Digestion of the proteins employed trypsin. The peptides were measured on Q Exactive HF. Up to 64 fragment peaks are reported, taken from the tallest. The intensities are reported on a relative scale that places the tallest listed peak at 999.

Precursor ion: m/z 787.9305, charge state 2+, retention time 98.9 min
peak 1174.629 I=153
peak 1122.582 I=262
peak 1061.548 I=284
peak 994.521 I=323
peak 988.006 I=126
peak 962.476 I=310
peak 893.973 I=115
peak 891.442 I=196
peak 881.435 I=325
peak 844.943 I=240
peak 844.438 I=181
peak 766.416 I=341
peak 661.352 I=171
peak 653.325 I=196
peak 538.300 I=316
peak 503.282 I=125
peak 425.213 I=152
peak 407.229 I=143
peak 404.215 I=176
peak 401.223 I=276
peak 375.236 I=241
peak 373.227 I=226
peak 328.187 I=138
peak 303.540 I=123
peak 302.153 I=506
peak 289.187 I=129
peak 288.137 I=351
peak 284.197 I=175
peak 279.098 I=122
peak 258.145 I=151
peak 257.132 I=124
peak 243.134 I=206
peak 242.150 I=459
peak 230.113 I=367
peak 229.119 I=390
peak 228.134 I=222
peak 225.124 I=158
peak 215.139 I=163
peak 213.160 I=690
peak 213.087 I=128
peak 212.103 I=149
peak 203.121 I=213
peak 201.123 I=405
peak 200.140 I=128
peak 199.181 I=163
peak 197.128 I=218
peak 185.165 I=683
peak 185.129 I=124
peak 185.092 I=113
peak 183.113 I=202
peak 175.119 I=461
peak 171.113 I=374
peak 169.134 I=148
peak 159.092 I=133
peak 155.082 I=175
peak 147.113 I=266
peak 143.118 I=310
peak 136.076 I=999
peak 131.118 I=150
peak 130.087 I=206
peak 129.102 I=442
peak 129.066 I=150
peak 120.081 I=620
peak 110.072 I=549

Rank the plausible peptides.
#1 IGMVIVATESAVDAAK (high, 99%)

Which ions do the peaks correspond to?
129.102 y_1-H2O; 130.087 y_1-NH3; 143.118 a_2; 147.113 y_1; 171.113 b_2; 200.140 y_2-H2O; 201.123 y_2-NH3; 258.145 SAV internal; 284.197 IVA internal; 288.137 GMV internal; 289.187 y_3; 302.153 b_3; 373.227 a_4; 401.223 b_4; 404.215 y_4; 503.282 y_5; 661.352 y_7; 891.442 y_9; 962.476 y_10; 1061.548 y_11; 1174.629 y_12